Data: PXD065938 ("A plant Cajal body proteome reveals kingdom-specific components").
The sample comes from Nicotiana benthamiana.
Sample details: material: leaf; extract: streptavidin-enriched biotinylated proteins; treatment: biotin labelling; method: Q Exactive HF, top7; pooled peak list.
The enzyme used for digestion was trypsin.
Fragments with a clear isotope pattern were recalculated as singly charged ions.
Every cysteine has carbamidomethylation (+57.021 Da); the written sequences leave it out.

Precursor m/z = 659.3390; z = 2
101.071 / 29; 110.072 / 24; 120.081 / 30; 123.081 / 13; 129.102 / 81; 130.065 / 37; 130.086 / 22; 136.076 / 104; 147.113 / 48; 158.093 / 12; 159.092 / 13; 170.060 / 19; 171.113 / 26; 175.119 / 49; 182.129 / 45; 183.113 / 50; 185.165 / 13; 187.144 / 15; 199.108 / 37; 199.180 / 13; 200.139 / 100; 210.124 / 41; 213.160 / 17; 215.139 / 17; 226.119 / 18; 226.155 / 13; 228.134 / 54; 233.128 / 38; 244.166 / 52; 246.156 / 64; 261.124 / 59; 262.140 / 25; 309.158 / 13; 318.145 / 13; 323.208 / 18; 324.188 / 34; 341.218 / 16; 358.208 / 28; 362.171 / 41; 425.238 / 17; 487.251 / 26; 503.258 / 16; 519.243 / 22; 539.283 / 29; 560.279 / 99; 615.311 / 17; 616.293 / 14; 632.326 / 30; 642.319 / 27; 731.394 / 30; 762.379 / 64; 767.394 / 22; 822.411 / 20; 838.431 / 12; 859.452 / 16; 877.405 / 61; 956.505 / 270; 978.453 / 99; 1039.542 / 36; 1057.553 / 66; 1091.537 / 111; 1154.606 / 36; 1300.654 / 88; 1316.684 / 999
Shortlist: {"YPTPQVIQEDK": 0.99}
PTMs: none | Chemical formula: C59H92N14O20 | Precursor error: +1.7 ppm | Intensity explained: 27% | Bond coverage: 9 of 10 | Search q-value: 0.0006
Ion assignments: 101.071 is Imm-Q, 129.102 is y1-H2O+, 130.086 is y1-NH3+, 136.076 is Imm-Y, 147.113 is y1+, 233.128 is a2+, 261.124 is b2+, 262.140 is y2+, 341.218 is QVI internal, 362.171 is b3+, 519.243 is y4+, 632.326 is y5+, 731.394 is y6+, 859.452 is y7+, 956.505 is y8+, 1039.542 is y9-H2O+, 1057.553 is y9+, 1154.606 is y10+